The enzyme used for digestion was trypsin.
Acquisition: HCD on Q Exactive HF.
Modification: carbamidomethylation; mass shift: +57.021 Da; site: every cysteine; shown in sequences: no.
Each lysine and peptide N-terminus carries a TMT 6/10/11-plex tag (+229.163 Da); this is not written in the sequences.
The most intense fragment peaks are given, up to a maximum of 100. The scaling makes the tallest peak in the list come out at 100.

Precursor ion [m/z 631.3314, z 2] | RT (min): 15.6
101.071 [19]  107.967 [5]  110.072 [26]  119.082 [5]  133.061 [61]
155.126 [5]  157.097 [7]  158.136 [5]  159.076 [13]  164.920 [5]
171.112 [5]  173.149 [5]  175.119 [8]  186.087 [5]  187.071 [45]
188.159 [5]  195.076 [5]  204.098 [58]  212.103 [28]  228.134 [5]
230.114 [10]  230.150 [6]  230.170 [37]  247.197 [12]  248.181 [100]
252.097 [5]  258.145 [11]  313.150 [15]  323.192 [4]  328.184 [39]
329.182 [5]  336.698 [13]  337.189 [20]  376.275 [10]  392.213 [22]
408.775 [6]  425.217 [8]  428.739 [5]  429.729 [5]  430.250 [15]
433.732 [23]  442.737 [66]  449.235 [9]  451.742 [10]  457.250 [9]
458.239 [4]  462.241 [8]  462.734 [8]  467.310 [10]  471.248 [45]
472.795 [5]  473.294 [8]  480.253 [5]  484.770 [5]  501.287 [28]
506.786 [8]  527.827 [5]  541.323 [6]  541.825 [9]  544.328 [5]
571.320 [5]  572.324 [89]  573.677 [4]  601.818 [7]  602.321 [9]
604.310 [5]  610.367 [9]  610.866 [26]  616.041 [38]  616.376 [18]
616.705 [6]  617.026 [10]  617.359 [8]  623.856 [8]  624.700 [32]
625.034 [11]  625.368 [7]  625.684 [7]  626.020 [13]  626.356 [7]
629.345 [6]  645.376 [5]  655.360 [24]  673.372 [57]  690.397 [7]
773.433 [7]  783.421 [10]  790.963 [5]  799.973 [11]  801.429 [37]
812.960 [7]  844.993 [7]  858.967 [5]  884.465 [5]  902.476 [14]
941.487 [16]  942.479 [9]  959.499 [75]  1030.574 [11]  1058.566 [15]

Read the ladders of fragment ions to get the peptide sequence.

The uncharged mass of the precursor at m/z 631.3314 (2+) is 1260.648 Da.

b series, reading in from the N-terminus, initial value a proton (1.007):
b2 430.250: +429.243 = perhaps A + E, after taking off the terminal +229.16 (order unknown)
b3 501.287: +71.037 = A
b4 572.324: +71.037 = A
b5 673.372: +101.048 = T
b6 801.429: +128.057 = Q
b7 902.476: +101.047 = T
b8 959.499: +57.023 = G
b9 1058.566: +99.067 = V
Whole peptide (MH+, less water) minus the last b ion: 185.08 = perhaps A + N, or G + Q (order unknown)

Reading, N- to C-terminus: [429.243 Da]AATQTGV[185.08 Da] (unresolved stretches are given as masses).

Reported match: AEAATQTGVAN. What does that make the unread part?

The gap of 429.243 is (tmt)-AE, calculated 429.243.
The gap of 185.08 is AN, calculated 185.080.
Whole peptide: calculated 1260.651 Da, measured 1260.648.

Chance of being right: 99%
Marked peaks:
101.071 → Q immonium
133.061 → y1
186.087 → y2-H2O
187.071 → y2-NH3
204.098 → y2
228.134 → GVA internal
230.170 → cleaved tag
258.145 → TGV internal
329.182 → TGVA internal
430.250 → b2
473.294 → a3
501.287 → b3
544.328 → a4
572.324 → b4
645.376 → a5
655.360 → b5-H2O
673.372 → b5
773.433 → a6
783.421 → b6-H2O
801.429 → b6
884.465 → b7-H2O
902.476 → b7
941.487 → b8-H2O
942.479 → b8-NH3
959.499 → b8
1030.574 → a9
1058.566 → b9